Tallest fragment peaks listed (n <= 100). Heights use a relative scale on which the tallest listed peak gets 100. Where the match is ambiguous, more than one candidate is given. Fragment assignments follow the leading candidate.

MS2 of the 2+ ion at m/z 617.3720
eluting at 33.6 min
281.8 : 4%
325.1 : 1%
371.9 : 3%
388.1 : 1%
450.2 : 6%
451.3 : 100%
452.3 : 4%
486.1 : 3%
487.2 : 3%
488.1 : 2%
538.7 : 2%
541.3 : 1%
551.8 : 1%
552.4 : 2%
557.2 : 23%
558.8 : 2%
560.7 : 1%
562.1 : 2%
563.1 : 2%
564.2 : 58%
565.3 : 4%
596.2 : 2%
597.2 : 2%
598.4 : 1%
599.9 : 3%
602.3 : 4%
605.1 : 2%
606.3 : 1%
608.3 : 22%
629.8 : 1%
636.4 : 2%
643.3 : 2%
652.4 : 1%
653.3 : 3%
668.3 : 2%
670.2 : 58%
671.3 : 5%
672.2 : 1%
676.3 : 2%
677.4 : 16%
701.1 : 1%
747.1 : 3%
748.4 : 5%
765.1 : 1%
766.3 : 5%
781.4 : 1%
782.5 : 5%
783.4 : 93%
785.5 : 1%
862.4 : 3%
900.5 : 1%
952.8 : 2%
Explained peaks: {"y1": 451.3, "y1 M+1": 452.3, "b4": 486.1, "b5": 557.2, "y2": 564.2, "y2 M+1": 565.3, "p-18^2": 608.3, "b6-17": 653.3, "b6": 670.2, "b6 M+1": 671.3, "y3": 677.4, "y4": 748.4, "b7-17": 766.3, "b7": 783.4, "y5": 862.4}
Leading candidate: [+42.0106]-SELNALLK[+304.2054] (confidence 0.99)
PTMs: acetylation on the N-terminus and an iTRAQ 8-plex tag on K8; Chemical formula: C48[13C]7H96N13[15N]O17; Mass error: +0.9 ppm; Intensity explained: 84%; Cleavages seen: 5 of 7; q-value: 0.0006; Protein match: U3 small nucleolar ribonucleoprotein protein LCP5 (LCP5, P40079); Protein's organism: Saccharomyces cerevisiae

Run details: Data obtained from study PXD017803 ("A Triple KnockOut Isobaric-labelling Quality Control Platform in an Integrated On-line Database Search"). The sample material stems from Saccharomyces cerevisiae. The digestion used trypsin. Fragmentation technique: CID. Fragment tolerance: 0.5 m/z.